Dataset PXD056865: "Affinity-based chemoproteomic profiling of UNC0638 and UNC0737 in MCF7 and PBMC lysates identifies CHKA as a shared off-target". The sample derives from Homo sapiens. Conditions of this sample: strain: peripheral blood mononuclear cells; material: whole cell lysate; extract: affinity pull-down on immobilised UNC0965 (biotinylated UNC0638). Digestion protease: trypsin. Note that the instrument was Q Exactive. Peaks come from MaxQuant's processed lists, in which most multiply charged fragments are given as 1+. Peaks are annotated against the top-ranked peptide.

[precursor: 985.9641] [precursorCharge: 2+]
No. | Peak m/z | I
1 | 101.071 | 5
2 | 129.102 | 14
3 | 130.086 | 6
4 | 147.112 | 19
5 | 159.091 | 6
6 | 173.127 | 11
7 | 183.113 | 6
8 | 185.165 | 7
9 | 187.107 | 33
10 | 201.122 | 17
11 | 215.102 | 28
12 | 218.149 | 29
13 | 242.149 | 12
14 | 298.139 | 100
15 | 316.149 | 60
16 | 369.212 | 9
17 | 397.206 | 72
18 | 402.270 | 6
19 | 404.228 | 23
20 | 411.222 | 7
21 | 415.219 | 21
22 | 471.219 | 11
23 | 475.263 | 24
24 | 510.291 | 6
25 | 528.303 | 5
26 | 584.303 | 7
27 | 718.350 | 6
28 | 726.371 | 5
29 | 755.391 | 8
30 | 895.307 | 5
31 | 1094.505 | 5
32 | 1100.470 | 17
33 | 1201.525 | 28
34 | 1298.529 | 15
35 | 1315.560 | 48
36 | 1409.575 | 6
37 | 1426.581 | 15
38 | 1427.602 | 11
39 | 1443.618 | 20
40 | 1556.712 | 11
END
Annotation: y1 = 147.112, y2 = 218.149, y3 = 404.228, y4 = 475.263, y6 = 718.350, y10 = 1100.470, y11 = 1201.525, y12 = 1315.560, y13 = 1443.618, y14 = 1556.712, b2 = 215.102, b3 = 316.149, b4 = 415.219, b5 = 528.303, y1-H2O = 129.102, y1-NH3 = 130.086, y2-NH3 = 201.122, y12-NH3 = 1298.529, y13-NH3 = 1426.581, b3-H2O = 298.139, b4-H2O = 397.206, b5-H2O = 510.291, a2 = 187.107, LQ internal = 242.149, imm Q = 101.071, imm W = 159.091
Putative peptide: DVTVLQNTD[-18.0106]GNNNEAWAK
Conf.: 85%
Alternative assignments: anything else (confidence 15%)
Modifications: dehydration on D9
Calculated mass: 1969.9130 Da
Share of listed intensity explained: 86%
Protein's organism: Homo sapiens